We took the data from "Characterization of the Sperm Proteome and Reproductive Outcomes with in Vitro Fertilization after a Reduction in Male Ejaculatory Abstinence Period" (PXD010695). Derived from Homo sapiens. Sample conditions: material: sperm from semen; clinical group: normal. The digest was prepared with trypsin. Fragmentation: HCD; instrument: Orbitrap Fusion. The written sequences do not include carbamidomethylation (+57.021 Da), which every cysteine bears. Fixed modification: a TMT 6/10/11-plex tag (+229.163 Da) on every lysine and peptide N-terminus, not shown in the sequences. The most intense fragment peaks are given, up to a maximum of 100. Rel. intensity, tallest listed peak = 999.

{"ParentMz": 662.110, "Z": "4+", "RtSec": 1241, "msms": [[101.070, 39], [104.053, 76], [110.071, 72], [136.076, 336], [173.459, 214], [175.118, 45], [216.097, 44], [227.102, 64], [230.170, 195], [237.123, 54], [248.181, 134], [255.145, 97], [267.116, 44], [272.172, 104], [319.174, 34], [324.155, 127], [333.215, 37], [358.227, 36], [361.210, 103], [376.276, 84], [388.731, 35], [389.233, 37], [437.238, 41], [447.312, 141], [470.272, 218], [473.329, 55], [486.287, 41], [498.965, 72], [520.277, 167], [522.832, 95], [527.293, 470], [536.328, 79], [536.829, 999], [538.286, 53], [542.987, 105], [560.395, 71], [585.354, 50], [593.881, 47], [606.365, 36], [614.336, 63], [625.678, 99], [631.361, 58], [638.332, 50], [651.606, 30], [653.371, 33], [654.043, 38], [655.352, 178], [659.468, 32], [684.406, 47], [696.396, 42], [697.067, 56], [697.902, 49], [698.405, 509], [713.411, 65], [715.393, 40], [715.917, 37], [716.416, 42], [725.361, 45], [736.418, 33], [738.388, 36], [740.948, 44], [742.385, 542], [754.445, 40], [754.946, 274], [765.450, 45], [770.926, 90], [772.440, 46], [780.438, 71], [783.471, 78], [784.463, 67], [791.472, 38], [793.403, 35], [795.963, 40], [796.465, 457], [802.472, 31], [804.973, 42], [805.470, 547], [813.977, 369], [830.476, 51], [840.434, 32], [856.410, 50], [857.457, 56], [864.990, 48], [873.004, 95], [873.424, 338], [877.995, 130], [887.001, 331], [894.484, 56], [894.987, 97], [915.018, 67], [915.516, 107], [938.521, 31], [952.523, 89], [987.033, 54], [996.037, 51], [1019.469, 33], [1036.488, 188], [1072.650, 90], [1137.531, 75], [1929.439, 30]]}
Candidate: QQTQKPPEITYMSQGPTPR, 99%
Modifications: only the fixed ones; Calculated mass: 2644.4049 Da; Explained intensity: 63%
Marked peaks: 175.118 (y1) | 272.172 (y2) | 470.272 (y4) | 527.293 (y5) | 655.352 (y6) | 742.385 (y7) | 873.424 (y8) | 1036.488 (y9) | 1137.531 (y10) | 358.227 (b1) | 486.287 (b2) | 715.393 (b4) | 1072.650 (b5) | 536.829 (b5²⁺) | 585.354 (b6²⁺) | 698.405 (b8²⁺) | 754.946 (b9²⁺) | 805.470 (b10²⁺) | 887.001 (b11²⁺) | 952.523 (b12²⁺) | 996.037 (b13²⁺) | 255.145 (y2-NH3) | 638.332 (y6-NH3) | 319.174 (y6-H2O²⁺) | 725.361 (y7-NH3) | 1019.469 (y9-NH3) | 796.465 (b10-H2O²⁺) | 877.995 (b11-H2O²⁺) | 987.033 (b13-H2O²⁺) | 216.097 (SQ internal) | 227.102 (PE internal) | 324.155 (PPE internal) | 437.238 (PPEI internal) | 538.286 (PPEIT internal) | 101.070 (imm Q) | 104.053 (imm M) | 136.076 (imm Y) | 230.170 (intact tag)